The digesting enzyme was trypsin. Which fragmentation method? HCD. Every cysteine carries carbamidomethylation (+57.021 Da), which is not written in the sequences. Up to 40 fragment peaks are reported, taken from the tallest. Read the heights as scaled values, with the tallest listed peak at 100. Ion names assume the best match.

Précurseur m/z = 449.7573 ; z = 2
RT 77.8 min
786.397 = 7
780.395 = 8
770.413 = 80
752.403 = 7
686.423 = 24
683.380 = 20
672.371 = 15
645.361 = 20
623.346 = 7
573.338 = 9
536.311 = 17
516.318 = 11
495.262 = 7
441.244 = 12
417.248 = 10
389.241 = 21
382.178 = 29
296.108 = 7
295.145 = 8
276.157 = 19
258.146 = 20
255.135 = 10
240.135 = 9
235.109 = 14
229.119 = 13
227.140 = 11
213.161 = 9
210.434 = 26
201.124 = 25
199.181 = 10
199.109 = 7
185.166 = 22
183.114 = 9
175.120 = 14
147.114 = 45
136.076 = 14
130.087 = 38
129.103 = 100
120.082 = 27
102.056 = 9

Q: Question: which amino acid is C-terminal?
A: K, lysine.

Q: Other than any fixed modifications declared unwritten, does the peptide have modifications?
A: No modifications to list.

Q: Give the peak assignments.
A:
ion	m/z
y1-H2O	129.103
y6	770.413
y1	147.114
y1-NH3	130.087
int(SFF)	382.178
immonium F	120.082
y3	389.241
y2-H2O	258.146
y5	683.380
y2	276.157
y4	536.311
int(SF)	235.109
precursor-NH3^2+	441.244
immonium E	102.056
int(FF)	295.145
b6	752.403
b2-NH3	199.109
int(SFFL)	495.262

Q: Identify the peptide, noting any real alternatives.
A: KSFFLEK (high, 99%)

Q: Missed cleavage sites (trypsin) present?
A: missed=1; after K1.